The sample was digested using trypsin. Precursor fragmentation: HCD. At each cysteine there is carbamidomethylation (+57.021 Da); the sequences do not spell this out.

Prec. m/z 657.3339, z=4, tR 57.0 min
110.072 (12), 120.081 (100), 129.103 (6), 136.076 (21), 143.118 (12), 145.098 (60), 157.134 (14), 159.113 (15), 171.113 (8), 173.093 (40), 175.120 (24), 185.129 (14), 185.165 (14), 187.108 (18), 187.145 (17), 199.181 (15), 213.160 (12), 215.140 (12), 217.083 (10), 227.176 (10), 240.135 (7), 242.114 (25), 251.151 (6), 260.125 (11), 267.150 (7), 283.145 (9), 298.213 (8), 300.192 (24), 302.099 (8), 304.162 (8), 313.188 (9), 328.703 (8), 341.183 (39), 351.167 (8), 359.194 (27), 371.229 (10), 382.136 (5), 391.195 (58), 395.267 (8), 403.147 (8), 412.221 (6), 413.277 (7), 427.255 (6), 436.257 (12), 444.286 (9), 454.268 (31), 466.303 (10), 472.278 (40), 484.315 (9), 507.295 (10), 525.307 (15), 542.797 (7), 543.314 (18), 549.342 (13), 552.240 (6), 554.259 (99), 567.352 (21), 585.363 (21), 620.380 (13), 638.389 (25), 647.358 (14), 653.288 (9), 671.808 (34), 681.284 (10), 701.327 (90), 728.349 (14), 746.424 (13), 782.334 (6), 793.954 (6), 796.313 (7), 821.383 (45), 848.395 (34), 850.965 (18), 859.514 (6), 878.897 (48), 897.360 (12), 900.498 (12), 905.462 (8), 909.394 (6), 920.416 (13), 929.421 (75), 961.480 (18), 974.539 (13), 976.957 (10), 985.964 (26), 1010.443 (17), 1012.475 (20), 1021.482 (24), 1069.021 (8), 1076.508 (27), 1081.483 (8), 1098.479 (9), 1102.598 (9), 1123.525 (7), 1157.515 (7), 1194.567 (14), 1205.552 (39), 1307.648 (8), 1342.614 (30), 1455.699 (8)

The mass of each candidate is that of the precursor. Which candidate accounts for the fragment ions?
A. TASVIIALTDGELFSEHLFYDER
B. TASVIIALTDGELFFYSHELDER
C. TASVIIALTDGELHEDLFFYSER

C, sequence TASVIIALTDGELHEDLFFYSER.

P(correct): 0.99
Interpreted peaks: 110.072 = H immonium, 120.081 = F immonium, 136.076 = Y immonium, 145.098 = a2, 157.134 = IA-CO internal, 159.113 = SV-CO internal, 173.093 = b2, 175.120 = y1, 185.129 = IA internal, 185.165 = VI-CO internal, 187.108 = SV internal, 187.145 = LT-CO internal, 199.181 = II-CO internal, 213.160 = VI internal, 215.140 = LT internal, 217.083 = TD internal, 227.176 = II internal, 242.114 = b3-H2O, 251.151 = LH internal, 260.125 = b3, 298.213 = IIA internal, 300.192 = SVI internal, 302.099 = DGE internal, 304.162 = y2, 341.183 = b4-H2O, 351.167 = y5^2+, 359.194 = b4, 371.229 = ASVI internal, 382.136 = HED internal, 391.195 = y3, 403.147 = TDGE internal, 413.277 = SVII internal, 444.286 = a5, 454.268 = b5-H2O, 472.278 = b5, 554.259 = y4, 567.352 = b6-H2O, 585.363 = b6, 638.389 = b7-H2O, 671.808 = y10^2+, 701.327 = y5, 728.349 = y11^2+, 821.383 = y13^2+, 848.395 = y6, 878.897 = y14^2+, 920.416 = y15-H2O^2+, 929.421 = y15^2+, 961.480 = y7, 976.957 = y16-H2O^2+, 985.964 = y16^2+, 1012.475 = y17-H2O^2+, 1021.482 = y17^2+, 1069.021 = y18-H2O^2+, 1076.508 = y8, 1205.552 = y9, 1342.614 = y10, 1455.699 = y11